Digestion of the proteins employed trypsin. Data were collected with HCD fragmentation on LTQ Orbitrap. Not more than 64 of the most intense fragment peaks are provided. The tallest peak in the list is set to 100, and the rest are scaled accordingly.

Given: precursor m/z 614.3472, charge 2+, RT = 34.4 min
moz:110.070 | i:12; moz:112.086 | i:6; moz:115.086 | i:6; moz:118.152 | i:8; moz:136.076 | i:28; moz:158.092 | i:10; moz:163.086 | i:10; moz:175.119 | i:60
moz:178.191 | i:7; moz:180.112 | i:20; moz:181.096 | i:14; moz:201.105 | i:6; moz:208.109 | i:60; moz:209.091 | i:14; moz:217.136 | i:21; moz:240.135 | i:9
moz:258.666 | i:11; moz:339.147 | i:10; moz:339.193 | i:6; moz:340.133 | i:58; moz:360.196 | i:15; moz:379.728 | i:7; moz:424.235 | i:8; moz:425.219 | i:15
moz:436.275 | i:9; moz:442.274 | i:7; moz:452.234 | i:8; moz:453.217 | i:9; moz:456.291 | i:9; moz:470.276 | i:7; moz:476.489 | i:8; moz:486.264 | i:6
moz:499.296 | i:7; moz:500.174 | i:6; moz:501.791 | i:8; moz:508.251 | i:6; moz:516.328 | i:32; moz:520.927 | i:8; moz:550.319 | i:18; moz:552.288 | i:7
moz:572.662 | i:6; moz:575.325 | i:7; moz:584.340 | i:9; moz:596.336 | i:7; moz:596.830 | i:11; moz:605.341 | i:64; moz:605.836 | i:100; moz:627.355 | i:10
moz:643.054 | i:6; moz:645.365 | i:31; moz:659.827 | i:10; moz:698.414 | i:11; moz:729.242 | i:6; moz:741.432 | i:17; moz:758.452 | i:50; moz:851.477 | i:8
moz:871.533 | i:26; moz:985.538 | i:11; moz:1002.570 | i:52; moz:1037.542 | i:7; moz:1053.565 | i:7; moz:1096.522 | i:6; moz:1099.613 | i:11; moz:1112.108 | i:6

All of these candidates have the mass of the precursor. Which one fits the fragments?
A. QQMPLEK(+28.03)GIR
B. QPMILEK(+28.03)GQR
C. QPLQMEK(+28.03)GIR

B
Count of matched b and y ions: 4 for A, 13 for B and 6 for C.

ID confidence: high, 90%
Fragment matches: y1 = 175.119, y3 = 360.196, y4 = 516.328, y5 = 645.365, y6 = 758.452, y6++ = 379.728, y7 = 871.533, y7++ = 436.275, y8 = 1002.570, y8++ = 501.791, y9 = 1099.613, y9++ = 550.319, b9 = 1053.565, y1-NH3 = 158.092, y4-NH3 = 499.296, y5-H2O = 627.355, y6-NH3 = 741.432, y8-NH3 = 985.538, b2-H2O = 208.109, b2-NH3 = 209.091, b3-H2O = 339.147, b3-NH3 = 340.133, b4-H2O = 452.234, b4-NH3 = 453.217, b7-NH3 = 851.477, parent-H2O++ = 605.341, parent-NH3++ = 605.836, imm R-NH3 = 112.086